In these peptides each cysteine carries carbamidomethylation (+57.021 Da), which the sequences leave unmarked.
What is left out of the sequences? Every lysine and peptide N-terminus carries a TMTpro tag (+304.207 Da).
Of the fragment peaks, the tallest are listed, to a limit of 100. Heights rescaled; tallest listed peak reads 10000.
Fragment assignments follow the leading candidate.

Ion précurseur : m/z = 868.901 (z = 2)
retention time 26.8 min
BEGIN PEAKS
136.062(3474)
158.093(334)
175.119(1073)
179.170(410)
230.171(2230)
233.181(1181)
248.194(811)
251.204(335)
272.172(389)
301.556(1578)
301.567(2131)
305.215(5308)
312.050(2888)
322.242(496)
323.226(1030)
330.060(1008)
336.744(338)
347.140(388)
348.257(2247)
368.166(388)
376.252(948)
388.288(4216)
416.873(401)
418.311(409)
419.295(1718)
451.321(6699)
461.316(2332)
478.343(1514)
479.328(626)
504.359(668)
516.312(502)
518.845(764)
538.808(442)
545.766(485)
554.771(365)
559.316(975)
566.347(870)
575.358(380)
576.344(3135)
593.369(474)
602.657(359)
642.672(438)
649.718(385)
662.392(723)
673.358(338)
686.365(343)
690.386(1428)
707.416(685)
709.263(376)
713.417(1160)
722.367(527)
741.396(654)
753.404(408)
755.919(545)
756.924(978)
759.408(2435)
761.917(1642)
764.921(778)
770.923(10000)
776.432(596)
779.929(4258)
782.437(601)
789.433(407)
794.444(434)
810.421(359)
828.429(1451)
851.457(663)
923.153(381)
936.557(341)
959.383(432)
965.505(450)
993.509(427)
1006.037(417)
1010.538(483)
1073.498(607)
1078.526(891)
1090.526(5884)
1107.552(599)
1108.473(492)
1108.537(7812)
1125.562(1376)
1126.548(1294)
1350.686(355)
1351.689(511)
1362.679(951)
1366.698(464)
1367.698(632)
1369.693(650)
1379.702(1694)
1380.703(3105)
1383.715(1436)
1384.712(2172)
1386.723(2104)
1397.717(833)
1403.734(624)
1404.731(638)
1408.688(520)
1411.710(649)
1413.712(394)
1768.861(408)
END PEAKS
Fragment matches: y1 451.32; y2 566.35; y3 713.42; b1 461.32; b2 576.34; b3 690.39; y4-H3PO4 782.44; b2-NH3 559.32; b3-NH3 673.36; b4-H3PO4 759.41; a3 662.39; tag ion 305.22
Rank 1: RDNS[+79.9663]S[+79.9663]FDK
Assignment confidence: confident
PTMs: phosphorylation on S4 and phosphorylation on S5; Elemental formula: C55[13C]14H113N15[15N]4O28P2; Calculated monoisotopic mass: 1735.7829 Da; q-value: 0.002; From protein: R3H domain containing 1 (R3hdm1, E9Q9Q2); Residues: 258-265; Neutral mass: 1735.787 Da; Stretches of unproven order: none

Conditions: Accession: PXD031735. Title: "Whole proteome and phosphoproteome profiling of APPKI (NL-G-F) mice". This sample is of Mus musculus origin. Sample details: material: brain. The protease used was trypsin. The instrument in this experiment was Q Exactive HF; ions were fragmented by HCD.